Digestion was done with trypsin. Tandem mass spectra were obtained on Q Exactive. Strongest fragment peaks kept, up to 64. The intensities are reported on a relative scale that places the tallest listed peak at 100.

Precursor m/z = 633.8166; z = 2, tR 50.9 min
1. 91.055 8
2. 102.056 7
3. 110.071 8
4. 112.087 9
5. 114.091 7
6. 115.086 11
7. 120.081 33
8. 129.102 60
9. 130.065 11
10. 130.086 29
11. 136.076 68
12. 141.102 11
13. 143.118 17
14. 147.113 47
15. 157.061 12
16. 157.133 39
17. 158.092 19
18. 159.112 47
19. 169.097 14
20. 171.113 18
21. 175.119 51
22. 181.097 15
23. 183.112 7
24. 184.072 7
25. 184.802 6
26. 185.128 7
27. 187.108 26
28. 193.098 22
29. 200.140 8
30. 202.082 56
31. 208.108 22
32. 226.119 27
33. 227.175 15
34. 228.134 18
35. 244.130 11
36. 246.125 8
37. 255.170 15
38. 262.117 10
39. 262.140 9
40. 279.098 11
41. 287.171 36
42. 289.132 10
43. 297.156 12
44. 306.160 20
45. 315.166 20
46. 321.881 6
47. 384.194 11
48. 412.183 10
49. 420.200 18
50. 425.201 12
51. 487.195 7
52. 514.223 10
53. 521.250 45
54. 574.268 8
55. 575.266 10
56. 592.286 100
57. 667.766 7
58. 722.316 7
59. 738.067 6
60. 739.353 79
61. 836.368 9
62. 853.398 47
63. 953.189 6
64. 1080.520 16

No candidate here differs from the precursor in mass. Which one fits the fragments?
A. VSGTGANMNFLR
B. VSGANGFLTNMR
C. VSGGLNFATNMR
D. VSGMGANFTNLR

VSGGLNFATNMR, choice C.

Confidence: 99%
Ion assignments: 112.087 (imm R-NH3), 120.081 (imm F), 143.118 (internal-GL-CO), 158.092 (y1-NH3), 159.112 (a2), 169.097 (b2-H2O), 171.113 (internal-GL), 175.119 (y1), 184.072 (internal-SGG-H2O), 187.108 (b2), 200.140 (internal-LN-CO), 202.082 (internal-SGG), 226.119 (b3-H2O), 228.134 (internal-LN), 244.130 (b3), 262.117 (internal-NF), 289.132 (y2-NH3), 306.160 (y2), 315.166 (internal-SGGL), 420.200 (y3), 521.250 (y4), 575.266 (y5-NH3), 592.286 (y5), 739.353 (y6), 836.368 (y7-NH3), 853.398 (y7), 1080.520 (y10)